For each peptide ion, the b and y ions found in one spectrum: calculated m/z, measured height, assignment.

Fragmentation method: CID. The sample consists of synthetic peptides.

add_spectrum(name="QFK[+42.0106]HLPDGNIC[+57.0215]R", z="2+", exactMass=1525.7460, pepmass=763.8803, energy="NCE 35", data={
    831.378: (100, "y7"),
    619.298: (45, "y5"),
    696.383: (28, "b5"),
    944.462: (24, "y8"),
    1081.521: (19, "y9"),
    699.851: (17, "y11²⁺"),
    626.317: (12, "y10²⁺"),
    908.462: (11, "b7"),
    583.299: (6, "b4"),
    734.325: (6, "y6"),
    446.240: (5, "b3"),
    541.264: (5, "y9²⁺"),
    596.809: (5, "b10²⁺"),
    676.824: (4, "b11²⁺"),
    1251.626: (4, "y10"),
    448.234: (3, "y3"),
    335.150: (2, "y2"),
    397.221: (2, "b6²⁺"),
    472.735: (2, "y8²⁺"),
    562.277: (2, "y4"),
    965.484: (2, "b8"),
    1352.642: (2, "b11"),
    276.134: (1, "b2"),
    454.735: (1, "b7²⁺"),
    540.267: (1, "b9²⁺")
})

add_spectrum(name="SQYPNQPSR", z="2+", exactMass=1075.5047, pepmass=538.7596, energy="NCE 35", data={
    698.358: (100, "y6"),
    861.421: (62, "y7"),
    431.214: (44, "y7²⁺"),
    216.098: (41, "b2"),
    379.161: (38, "b3"),
    359.204: (29, "y3"),
    718.315: (17, "b6"),
    487.262: (3, "y4"),
    601.305: (3, "y5"),
    349.683: (2, "y6²⁺"),
    590.257: (1, "b5")
})

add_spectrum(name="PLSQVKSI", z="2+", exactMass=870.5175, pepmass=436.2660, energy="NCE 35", data={
    661.388: (100, "y6"),
    653.398: (37, "b6"),
    211.144: (28, "b2"),
    370.719: (28, "b7²⁺"),
    525.303: (27, "b5"),
    219.134: (26, "y2"),
    347.229: (13, "y3"),
    774.472: (11, "y7"),
    426.235: (8, "b4"),
    298.176: (7, "b3"),
    446.297: (7, "y4"),
    740.430: (6, "b7"),
    574.356: (5, "y5"),
    132.102: (4, "y1"),
    327.203: (2, "b6²⁺"),
    387.740: (2, "y7²⁺")
})

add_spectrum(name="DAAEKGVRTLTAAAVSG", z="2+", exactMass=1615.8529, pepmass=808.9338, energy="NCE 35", data={
    727.902: (100, "b15²⁺"),
    771.418: (47, "b16²⁺"),
    678.367: (38, "b14²⁺"),
    642.849: (29, "b13²⁺"),
    1102.621: (12, "y12"),
    671.336: (11, "b7"),
    751.420: (11, "y16²⁺"),
    1041.569: (10, "b10"),
    1213.654: (9, "b12"),
    615.862: (8, "y13²⁺"),
    607.330: (7, "b12²⁺"),
    1142.616: (7, "b11"),
    1284.691: (7, "b13"),
    387.151: (6, "b4"),
    827.437: (6, "b8"),
    515.246: (5, "b5"),
    715.902: (5, "y15²⁺"),
    946.532: (5, "y10"),
    571.812: (4, "b11²⁺"),
    576.299: (4, "y7"),
    680.383: (4, "y14²⁺"),
    928.485: (4, "b9"),
    1355.728: (4, "b14"),
    258.108: (3, "b3"),
    414.222: (3, "b8²⁺"),
    572.267: (3, "b6"),
    1230.716: (3, "y13"),
    404.214: (2, "y5"),
    475.251: (2, "y6"),
    521.288: (2, "b10²⁺"),
    689.383: (2, "y8"),
    790.430: (2, "y9"),
    464.746: (1, "b9²⁺"),
    1045.600: (1, "y11")
})

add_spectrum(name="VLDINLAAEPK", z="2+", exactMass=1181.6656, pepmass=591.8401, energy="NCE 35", data={
    970.520: (100, "y9"),
    742.409: (43, "y7"),
    515.282: (26, "y5"),
    939.515: (23, "b9"),
    244.166: (19, "y2"),
    810.472: (19, "b8"),
    328.187: (18, "b3"),
    855.493: (18, "y8"),
    373.208: (16, "y3"),
    444.245: (15, "y4"),
    213.160: (14, "b2"),
    628.366: (12, "y6"),
    668.398: (12, "b6"),
    739.435: (11, "b7"),
    542.306: (10, "y10²⁺"),
    555.314: (9, "b5"),
    441.271: (8, "b4"),
    485.764: (5, "y9²⁺"),
    1083.604: (4, "y10"),
    1036.567: (2, "b10"),
    428.250: (1, "y8²⁺")
})

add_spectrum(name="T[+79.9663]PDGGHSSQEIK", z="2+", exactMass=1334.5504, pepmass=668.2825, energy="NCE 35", data={
    529.249: (100, "y10²⁺"),
    577.775: (83, "y11²⁺"),
    471.736: (20, "y9²⁺"),
    942.464: (12, "y9"),
    260.197: (5, "y2"),
    604.330: (5, "y5"),
    1189.452: (5, "b11"),
    645.203: (3, "b6"),
    691.362: (3, "y6"),
    394.101: (2, "b3"),
    517.298: (2, "y4"),
    595.230: (2, "b11²⁺"),
    732.235: (2, "b7"),
    389.239: (1, "y3"),
    451.122: (1, "b4"),
    538.688: (1, "b10²⁺"),
    828.421: (1, "y7"),
    885.442: (1, "y8"),
    1076.368: (1, "b10")
})

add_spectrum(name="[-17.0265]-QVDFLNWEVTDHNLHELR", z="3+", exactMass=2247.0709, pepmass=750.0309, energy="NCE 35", data={
    831.903: (100, "y13²⁺"),
    888.445: (59, "y14²⁺"),
    774.881: (37, "y12²⁺"),
    681.842: (31, "y11²⁺"),
    473.203: (19, "b4"),
    918.490: (17, "y7"),
    567.786: (14, "y9²⁺"),
    586.287: (12, "b5"),
    617.320: (12, "y10²⁺"),
    886.409: (11, "b7"),
    517.262: (8, "y8²⁺"),
    700.330: (8, "b6"),
    916.424: (8, "b15²⁺"),
    980.945: (7, "b16²⁺"),
    326.135: (6, "b3"),
    459.749: (6, "y7²⁺"),
    961.979: (6, "y15²⁺"),
    1019.492: (5, "y16²⁺"),
    554.305: (4, "y4"),
    781.432: (4, "y6"),
    1037.487: (4, "b17²⁺"),
    288.203: (3, "y2"),
    667.389: (3, "y5"),
    734.331: (3, "b12²⁺"),
    1015.452: (3, "b8"),
    417.246: (2, "y3"),
    847.894: (2, "b14²⁺"),
    1069.027: (2, "y17²⁺"),
    1114.520: (2, "b9"),
    1134.565: (2, "y9"),
    791.352: (1, "b13²⁺"),
    1033.517: (1, "y8")
})

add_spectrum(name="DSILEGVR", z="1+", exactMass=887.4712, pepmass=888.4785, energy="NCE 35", data={
    773.452: (100, "y7"),
    331.209: (12, "y3"),
    686.420: (4, "y6"),
    573.336: (2, "y5"),
    615.298: (2, "b6"),
    714.367: (2, "b7"),
    316.150: (1, "b3"),
    429.234: (1, "b4")
})

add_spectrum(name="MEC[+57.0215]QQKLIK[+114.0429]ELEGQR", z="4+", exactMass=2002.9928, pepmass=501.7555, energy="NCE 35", data={
    581.977: (100, "y13³⁺"),
    489.242: (67, "y4"),
    360.199: (37, "y3"),
    543.799: (30, "y8²⁺"),
    624.991: (28, "y14³⁺"),
    487.257: (16, "y7²⁺"),
    602.326: (16, "y5"),
    261.090: (11, "b2"),
    549.180: (9, "b4"),
    600.341: (9, "y9²⁺"),
    731.368: (9, "y6"),
    485.947: (8, "y11³⁺"),
    637.323: (8, "b9²⁺"),
    459.712: (7, "b7²⁺"),
    400.563: (5, "y9³⁺"),
    421.121: (5, "b3"),
    516.254: (5, "b8²⁺"),
    664.388: (5, "y10²⁺"),
    301.666: (4, "y5²⁺"),
    403.170: (4, "b6²⁺"),
    677.238: (4, "b5"),
    701.844: (4, "b10²⁺"),
    728.418: (4, "y11²⁺"),
    425.218: (3, "b9³⁺"),
    528.634: (3, "y12³⁺"),
    918.417: (3, "b7"),
    175.119: (2, "y1"),
    303.178: (2, "y2"),
    325.174: (2, "y7³⁺"),
    443.261: (2, "y10³⁺"),
    468.232: (2, "b10³⁺"),
    758.387: (2, "b11²⁺"),
    792.447: (2, "y12²⁺"),
    805.333: (2, "b6"),
    973.506: (2, "y7"),
    1031.501: (2, "b8"),
    245.124: (1, "y4²⁺"),
    567.948: (1, "b13³⁺"),
    610.634: (1, "b14³⁺")
})

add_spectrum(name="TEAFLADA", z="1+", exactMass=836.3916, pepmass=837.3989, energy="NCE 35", data={
    748.351: (100, "b7"),
    633.324: (92, "b6"),
    562.287: (40, "b5"),
    536.271: (38, "y5"),
    302.135: (15, "b3"),
    607.309: (13, "y6"),
    389.203: (12, "y4"),
    449.203: (12, "b4"),
    736.351: (6, "y7"),
    276.119: (3, "y3")
})

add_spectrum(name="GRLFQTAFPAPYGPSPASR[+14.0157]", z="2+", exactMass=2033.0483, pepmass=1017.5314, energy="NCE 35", data={
    1113.569: (100, "y11"),
    1687.859: (66, "b16"),
    921.494: (50, "b8"),
    1089.584: (48, "b10"),
    945.479: (32, "y9"),
    347.204: (31, "y3"),
    1260.637: (31, "y12"),
    1331.674: (30, "y13"),
    923.468: (24, "b18²⁺"),
    1406.722: (24, "b13"),
    1349.700: (21, "b12"),
    774.426: (18, "b7"),
    685.363: (17, "y7"),
    1590.806: (17, "b15"),
    1432.722: (16, "y14"),
    703.389: (15, "b6"),
    1845.928: (11, "b18"),
    628.341: (9, "y6"),
    1186.637: (7, "b11"),
    444.257: (6, "y4"),
    474.282: (6, "b4"),
    602.341: (6, "b5"),
    1560.781: (6, "y15"),
    1820.933: (5, "y17"),
    675.354: (4, "b12²⁺"),
    854.428: (4, "y16²⁺"),
    879.952: (4, "b17²⁺"),
    989.021: (4, "y18²⁺"),
    1707.849: (4, "y16"),
    1758.896: (4, "b17"),
    557.288: (3, "y11²⁺"),
    593.822: (3, "b11²⁺"),
    780.894: (3, "y15²⁺"),
    848.426: (3, "y8"),
    630.822: (2, "y12²⁺"),
    666.341: (2, "y13²⁺"),
    795.907: (2, "b15²⁺"),
    844.433: (2, "b16²⁺"),
    327.214: (1, "b3"),
    509.777: (1, "b9²⁺"),
    531.289: (1, "y5"),
    545.296: (1, "b10²⁺"),
    1503.774: (1, "b14")
})

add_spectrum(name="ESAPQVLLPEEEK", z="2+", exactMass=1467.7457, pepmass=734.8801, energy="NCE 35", data={
    591.324: (100, "y10²⁺"),
    631.293: (81, "y5"),
    744.377: (49, "y6"),
    857.461: (36, "y7"),
    626.843: (17, "y11²⁺"),
    838.467: (16, "b8"),
    956.530: (13, "y8"),
    1181.641: (11, "y10"),
    725.383: (9, "b7"),
    612.299: (6, "b6"),
    534.241: (2, "y4"),
    1084.589: (2, "y9"),
    276.155: (1, "y2"),
    405.198: (1, "y3"),
    513.230: (1, "b5"),
    542.798: (1, "y9²⁺"),
    670.359: (1, "y12²⁺"),
    1193.605: (1, "b11"),
    1322.647: (1, "b12")
})